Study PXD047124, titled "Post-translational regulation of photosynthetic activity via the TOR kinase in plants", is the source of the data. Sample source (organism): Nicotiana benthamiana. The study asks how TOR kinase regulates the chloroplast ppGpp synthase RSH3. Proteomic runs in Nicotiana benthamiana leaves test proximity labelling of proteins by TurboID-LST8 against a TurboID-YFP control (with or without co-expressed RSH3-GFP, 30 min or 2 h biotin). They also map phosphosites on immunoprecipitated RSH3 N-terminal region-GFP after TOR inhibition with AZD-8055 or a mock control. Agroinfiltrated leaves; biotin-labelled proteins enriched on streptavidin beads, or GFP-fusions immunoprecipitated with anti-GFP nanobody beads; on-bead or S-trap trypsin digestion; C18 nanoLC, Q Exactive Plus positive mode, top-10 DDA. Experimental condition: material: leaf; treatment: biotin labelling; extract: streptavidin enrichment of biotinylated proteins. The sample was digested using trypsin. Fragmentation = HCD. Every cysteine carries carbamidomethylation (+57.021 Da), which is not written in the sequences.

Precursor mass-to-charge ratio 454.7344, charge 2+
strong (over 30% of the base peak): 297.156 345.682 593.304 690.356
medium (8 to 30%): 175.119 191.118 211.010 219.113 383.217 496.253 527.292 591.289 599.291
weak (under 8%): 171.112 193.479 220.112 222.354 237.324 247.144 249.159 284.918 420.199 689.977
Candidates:
1) FAPPSFSR (prob. 95%)
Calculated mass: 907.4552 Da | Bonds covered: 4 of 7 | Neutral mass: 907.454 Da | Residues the ladder does not order: F1-A2, S5-S7
Fragment matches:
m/z 593.304: y5+
m/z 345.682: y6++
m/z 690.356: y6+
m/z 297.156: y5++
m/z 191.118: a2+
m/z 175.119: y1+
m/z 496.253: y4+
m/z 219.113: b2+